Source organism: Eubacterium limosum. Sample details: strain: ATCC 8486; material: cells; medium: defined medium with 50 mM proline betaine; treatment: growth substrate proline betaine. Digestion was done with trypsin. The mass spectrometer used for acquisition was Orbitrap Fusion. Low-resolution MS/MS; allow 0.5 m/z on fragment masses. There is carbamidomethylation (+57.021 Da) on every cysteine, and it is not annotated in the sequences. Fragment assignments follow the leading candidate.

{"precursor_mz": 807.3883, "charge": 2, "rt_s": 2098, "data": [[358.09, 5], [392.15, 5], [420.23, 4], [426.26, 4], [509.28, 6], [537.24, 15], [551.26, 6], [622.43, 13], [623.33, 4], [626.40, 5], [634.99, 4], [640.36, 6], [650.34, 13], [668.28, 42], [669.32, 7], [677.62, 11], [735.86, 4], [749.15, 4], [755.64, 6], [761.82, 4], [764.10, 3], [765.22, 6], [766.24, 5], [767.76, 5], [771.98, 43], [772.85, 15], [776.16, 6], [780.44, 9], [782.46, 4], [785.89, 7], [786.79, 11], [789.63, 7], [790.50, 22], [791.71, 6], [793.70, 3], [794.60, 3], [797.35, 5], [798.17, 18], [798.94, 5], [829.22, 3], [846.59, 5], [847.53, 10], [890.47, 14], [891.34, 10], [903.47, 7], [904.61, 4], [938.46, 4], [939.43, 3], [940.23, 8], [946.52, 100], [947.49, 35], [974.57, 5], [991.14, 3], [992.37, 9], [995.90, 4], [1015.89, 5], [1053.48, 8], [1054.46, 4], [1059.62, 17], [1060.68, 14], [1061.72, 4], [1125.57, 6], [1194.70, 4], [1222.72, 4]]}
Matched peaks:
* 392.15 = b3
* 420.23 = y3
* 537.24 = b4-H2O
* 551.26 = y4
* 622.43 = y5
* 623.33 = y5 M+1
* 640.36 = a5
* 650.34 = b5-H2O
* 668.28 = b5
* 669.32 = b5 M+1
* 798.17 = p-H2O(2+)
* 946.52 = y8
* 947.49 = y8 M+1
* 974.57 = b8-H2O
* 992.37 = b8
* 1059.62 = y9
* 1060.68 = y9 M+1
* 1194.70 = b10
* 1222.72 = y10
Putative peptide: EDFYLPQVAMCLK (confidence 99%)
Mods: only the fixed ones | Molecular formula: C73H112N16O21S2 | Mass error: -0.6 ppm | Intensity explained: 50% | Bonds covered: 6 of 12 | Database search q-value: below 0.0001 | From protein: Proline betaine:corrinoid methyltransferase (mtpB, P0DX09) | Residues: 148-160 | Protein's organism: Eubacterium limosum | Observed mass: 1612.762 Da